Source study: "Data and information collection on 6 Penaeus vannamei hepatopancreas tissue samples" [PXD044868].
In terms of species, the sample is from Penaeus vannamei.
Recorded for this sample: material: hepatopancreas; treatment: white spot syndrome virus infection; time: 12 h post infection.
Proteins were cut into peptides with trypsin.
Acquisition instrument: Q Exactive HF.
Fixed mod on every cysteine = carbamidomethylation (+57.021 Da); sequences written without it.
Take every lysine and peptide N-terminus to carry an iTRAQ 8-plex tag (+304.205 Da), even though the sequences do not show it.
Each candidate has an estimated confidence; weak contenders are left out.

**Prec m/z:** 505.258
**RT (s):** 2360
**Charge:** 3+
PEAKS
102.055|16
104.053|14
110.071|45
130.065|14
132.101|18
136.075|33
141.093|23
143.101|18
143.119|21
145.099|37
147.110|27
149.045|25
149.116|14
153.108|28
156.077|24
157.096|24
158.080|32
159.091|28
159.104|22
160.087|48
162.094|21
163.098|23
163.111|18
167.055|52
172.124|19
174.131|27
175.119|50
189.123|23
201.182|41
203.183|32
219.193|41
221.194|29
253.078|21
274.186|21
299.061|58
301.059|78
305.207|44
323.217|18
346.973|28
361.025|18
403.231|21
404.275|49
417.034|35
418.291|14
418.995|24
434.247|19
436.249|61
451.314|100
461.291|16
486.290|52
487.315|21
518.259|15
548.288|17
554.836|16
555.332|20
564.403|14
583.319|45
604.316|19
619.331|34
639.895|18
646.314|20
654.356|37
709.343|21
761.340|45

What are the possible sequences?
- MFAVDQDEVR	confident, 99%

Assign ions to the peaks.
y1 175.119; y2 274.186; y3 403.231; y4 518.259; y5 646.314; y6 761.340; b1 436.249; b2 583.319; b3 654.356; a2 555.332; imm E 102.055; imm M 104.053

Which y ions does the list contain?
y1, y2, y3, y4, y5 and y6.

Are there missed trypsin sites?
No missed cleavages.

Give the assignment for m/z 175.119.
The identity of the m/z 175.119 peak is y1: the last residue (R), charge 1+.